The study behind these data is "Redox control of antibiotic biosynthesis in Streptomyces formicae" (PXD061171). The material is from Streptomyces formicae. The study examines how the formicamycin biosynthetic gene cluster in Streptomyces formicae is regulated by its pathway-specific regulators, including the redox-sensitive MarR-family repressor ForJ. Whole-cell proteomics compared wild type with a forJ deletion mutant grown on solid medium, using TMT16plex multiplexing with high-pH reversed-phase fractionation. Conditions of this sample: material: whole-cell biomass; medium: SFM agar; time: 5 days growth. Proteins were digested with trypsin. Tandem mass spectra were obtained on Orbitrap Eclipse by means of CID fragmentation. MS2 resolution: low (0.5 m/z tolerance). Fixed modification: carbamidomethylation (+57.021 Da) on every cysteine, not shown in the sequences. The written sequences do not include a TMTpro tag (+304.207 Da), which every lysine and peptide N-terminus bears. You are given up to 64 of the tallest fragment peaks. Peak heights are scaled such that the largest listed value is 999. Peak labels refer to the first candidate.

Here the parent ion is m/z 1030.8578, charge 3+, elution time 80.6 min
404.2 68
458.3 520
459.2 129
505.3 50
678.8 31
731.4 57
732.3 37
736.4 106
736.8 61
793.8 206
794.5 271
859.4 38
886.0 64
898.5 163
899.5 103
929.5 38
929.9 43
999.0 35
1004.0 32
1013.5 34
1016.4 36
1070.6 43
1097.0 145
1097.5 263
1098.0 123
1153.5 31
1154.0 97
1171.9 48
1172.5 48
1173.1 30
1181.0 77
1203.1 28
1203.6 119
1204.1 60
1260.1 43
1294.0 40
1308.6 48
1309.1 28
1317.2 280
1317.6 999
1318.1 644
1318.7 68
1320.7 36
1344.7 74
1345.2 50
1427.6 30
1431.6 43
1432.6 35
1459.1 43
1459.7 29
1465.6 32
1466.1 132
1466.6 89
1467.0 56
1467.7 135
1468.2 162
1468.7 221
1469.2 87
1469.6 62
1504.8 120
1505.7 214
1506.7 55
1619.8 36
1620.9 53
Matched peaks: y4 458.3; y8 898.5; y9 +D 1013.5; y10 +G 1070.6; y12 +SY 1320.7; y14 +AL 1504.8; y15 +D 1619.8; b1 +V 404.2; b2 +T 505.3; b4 +PE 731.4; b5 +Q 859.4; b9++ 678.8; b10++ +D 736.4; b11++ +D 793.8; b13++ +AL 886.0; b14++ +S 929.5; b17++ +YGD 1097.0; b18++ +L 1154.0; b19++ +V 1203.6; b21++ +LD 1317.6; y4 isotope 459.2; y8 isotope 899.5
Candidates, best first:
* VTPEQPERDDDALSYGDLVLDPVSR | very strong, 99%
Modified residues: only the fixed ones
Calculated monoisotopic mass: 3089.5478 Da
Mass error: +1.2 ppm
Measured neutral mass: 3089.552 Da
Residues whose order the peaks leave open: P3-E4, P6-D9, A12-L13, L20-D21, P22-R25